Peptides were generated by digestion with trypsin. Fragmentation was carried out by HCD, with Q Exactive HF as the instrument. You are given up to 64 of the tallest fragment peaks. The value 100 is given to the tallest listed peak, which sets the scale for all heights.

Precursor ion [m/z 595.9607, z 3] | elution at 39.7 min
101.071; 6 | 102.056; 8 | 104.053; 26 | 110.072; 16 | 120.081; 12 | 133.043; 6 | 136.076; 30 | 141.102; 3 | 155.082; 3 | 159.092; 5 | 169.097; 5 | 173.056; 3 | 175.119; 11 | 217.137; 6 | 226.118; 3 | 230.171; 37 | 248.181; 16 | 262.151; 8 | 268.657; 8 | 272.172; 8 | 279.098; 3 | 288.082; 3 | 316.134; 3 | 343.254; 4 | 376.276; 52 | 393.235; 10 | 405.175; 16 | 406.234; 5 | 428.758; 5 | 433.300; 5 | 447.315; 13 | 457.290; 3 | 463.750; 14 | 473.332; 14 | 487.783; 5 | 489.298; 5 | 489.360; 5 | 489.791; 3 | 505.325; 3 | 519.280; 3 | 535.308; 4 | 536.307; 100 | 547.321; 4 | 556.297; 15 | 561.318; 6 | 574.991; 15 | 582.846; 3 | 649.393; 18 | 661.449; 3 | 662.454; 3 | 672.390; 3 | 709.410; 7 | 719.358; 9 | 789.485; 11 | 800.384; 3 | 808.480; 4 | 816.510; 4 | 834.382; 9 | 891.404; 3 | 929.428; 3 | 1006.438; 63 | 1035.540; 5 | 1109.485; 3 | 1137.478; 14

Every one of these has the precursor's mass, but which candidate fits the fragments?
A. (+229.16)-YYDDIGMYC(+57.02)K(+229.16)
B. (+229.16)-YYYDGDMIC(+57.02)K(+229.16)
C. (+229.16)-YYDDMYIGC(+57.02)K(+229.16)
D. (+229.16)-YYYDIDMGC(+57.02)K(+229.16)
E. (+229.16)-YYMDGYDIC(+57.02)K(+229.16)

B fits best. Matching b and y ions: 5 for A, 11 for B, 5 for C, 7 for D and 7 for E.

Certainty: 0.99
Peaks accounted for:
  104.05 immonium M
  133.04 immonium C(cam)
  136.08 immonium Y
  173.06 int DG
  230.17 tag ion
  268.66 y2²⁺
  279.10 int YD
  288.08 int DGD
  376.28 y1
  393.24 b1
  519.28 y2-NH3
  536.31 y2
  556.30 b2
  649.39 y3
  719.36 b3
  834.38 b4
  891.40 b5
  1006.44 b6
  1109.49 a7
  1137.48 b7